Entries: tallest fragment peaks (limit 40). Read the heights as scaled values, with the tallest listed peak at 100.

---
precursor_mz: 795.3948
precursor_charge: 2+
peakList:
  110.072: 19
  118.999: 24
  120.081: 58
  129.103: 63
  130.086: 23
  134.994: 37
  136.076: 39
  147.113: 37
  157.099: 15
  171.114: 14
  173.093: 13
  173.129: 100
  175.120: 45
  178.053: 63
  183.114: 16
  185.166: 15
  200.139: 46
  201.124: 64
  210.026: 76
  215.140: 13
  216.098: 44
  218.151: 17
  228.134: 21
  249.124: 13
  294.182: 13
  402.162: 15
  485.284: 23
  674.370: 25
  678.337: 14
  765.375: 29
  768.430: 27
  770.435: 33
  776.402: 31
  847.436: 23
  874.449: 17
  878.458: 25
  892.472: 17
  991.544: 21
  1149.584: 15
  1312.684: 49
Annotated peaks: y1 +K at 147.113 | y2 +F at 294.182 | y1-H2O at 129.103 | y1-NH3 at 130.086 | imm F at 120.081
Putative peptide: SATFELKNEEFFK (prob. 60%)
Observed mass: 1588.775 Da

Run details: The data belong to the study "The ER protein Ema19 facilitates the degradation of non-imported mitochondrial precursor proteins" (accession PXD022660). Species listed for the study: Chlamydomonas reinhardtii and Saccharomyces cerevisiae. Conditions of this sample: material: cell lysate; medium: full medium with 2% glucose; extract: GFP-Trap co-immunoprecipitation, on-bead tryptic digest. The enzyme used for digestion was trypsin. The experiment used Q Exactive HF as its mass spectrometer. The peak lists were processed by MaxQuant, which moves fragments of known charge to their 1+ m/z.